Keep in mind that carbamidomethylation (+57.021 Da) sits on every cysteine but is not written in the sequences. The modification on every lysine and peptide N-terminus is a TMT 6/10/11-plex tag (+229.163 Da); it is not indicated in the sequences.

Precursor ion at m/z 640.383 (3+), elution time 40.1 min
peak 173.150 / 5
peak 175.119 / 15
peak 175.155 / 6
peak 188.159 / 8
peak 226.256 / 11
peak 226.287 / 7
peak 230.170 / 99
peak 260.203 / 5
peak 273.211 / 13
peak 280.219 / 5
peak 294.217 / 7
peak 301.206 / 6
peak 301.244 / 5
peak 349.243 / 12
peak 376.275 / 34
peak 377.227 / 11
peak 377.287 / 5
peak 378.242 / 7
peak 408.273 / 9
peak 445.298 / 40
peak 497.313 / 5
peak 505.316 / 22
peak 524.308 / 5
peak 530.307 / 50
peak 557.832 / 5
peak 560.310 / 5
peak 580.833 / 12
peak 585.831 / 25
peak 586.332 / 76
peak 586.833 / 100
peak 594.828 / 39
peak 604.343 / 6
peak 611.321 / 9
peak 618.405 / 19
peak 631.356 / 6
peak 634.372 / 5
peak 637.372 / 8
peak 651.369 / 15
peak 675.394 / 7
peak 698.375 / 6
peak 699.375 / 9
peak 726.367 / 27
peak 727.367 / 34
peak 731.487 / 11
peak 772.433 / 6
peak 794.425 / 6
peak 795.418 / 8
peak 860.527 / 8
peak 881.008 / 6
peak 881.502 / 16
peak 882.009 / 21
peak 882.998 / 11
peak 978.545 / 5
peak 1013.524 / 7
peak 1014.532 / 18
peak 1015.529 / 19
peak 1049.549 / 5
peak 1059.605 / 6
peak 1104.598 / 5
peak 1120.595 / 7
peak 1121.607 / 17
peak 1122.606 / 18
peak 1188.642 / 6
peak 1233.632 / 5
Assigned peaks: y1 +K (376.28); y2 +E (505.32); y3 +L (618.41); y4 +L (731.49); y5 +E (860.53); y7 +ED (1104.60); y8 +E (1233.63); b1^2+ +K (294.22); b3^2+ +VE (408.27); b5 +ED (1059.61); b5^2+ (530.31); b6 +E (1188.64); b6^2+ (594.83); b7^2+ +L (651.37); b9^2+ +LE (772.43); p-18^3+ (634.37); tag ion (230.17)
Candidates, best first: {"KVEEDELLEK": 0.99}
Mods: only the fixed ones
Intensity explained: 34%
Cleavages seen: 8 of 9
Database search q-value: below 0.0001
Protein: Bromodomain and PHD finger-containing protein 3 (BRPF3, Q9ULD4)
Stretches of unproven order: E4-D5

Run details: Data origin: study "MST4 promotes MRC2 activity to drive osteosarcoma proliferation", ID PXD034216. In terms of species, the sample is from Homo sapiens. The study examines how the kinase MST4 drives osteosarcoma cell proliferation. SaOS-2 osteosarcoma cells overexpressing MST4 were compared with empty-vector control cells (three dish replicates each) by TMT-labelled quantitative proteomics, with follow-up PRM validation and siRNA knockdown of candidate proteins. The sample: strain: SaOS-2; material: osteosarcoma cells; tmt mix: MST4 overexpression and empty vector control, three replicates each. Digestion was done with trypsin. The instrument in this experiment was Orbitrap Fusion; ions were fragmented by HCD.